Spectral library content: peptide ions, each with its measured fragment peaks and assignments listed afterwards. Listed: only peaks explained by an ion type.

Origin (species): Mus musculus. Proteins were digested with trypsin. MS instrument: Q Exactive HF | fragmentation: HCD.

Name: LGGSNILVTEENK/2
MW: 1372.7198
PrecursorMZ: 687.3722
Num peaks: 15
129.10 79 y1-H2O
130.09 47 y1-NH3
147.11 88 y1
171.11 23 b2
183.11 18 internal-VT-H2O
201.12 24 internal-VT
228.13 20 b3
261.15 23 y2
412.18 28 b5-NH3
620.29 70 y5
719.36 61 y6
832.44 100 y7
945.53 25 y8
1059.56 19 y9
1260.65 26 y12
Confidence in the match: 99%